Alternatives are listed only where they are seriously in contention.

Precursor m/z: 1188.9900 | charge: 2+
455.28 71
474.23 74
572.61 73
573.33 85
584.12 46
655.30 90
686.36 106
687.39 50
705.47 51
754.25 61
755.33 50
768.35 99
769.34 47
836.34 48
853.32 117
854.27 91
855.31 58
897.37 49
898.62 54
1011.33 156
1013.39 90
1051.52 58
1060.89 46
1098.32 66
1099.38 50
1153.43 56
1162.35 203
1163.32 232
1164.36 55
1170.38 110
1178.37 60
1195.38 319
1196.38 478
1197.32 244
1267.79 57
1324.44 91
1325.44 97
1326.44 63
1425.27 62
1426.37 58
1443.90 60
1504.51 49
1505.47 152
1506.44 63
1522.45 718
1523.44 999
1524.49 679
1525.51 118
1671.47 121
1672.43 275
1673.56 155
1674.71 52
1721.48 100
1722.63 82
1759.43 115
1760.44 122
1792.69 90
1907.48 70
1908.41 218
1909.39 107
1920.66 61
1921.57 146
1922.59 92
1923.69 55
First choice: ALAVLC[Methylthio]SC[Trioxidation]PTEPSNELAEC[Methylthio]MR
How sure: probable
Runners-up: -
Formula: C93H157N25O35S6 | Explained intensity: 27% | Cleavages seen: 11 of 20 | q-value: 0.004 | Stretches of unproven order: L2-C8, P9-T10, C19-R21
Annotated peaks: y3 at 455.28; y4 at 584.12; y5 at 655.30; y6 at 768.35; y7 at 897.37; y8 at 1011.33; y9 at 1098.32; y10 at 1195.38; y11 at 1324.44; y13 at 1522.45; y20^2 at 1153.43; y10-NH3 at 1178.37; y13-H2O at 1504.51; y13-NH3 at 1505.47; b7-H2O at 686.36; b7-H2O M+1 at 687.39; y6 M+1 at 769.34; y9 M+1 at 1099.38; y13-NH3 M+1 at 1506.44

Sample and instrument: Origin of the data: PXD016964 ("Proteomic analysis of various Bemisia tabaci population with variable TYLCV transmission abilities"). Organism: Bemisia tabaci. Whole-body proteomes of nine laboratory-reared whitefly populations from two cryptic species (MEAM1 and MED) differing in their ability to transmit Tomato yellow leaf curl virus were compared. The aim was to find insect and bacterial symbiont proteins associated with efficient virus transmission, with three biological and three technical replicates per population. Sample details: material: whole adult insects; medium: cotton seedlings. Proteolysis was carried out with trypsin. Source instrument: LTQ Orbitrap Velos. Fragment m/z values are accurate only to about 0.5.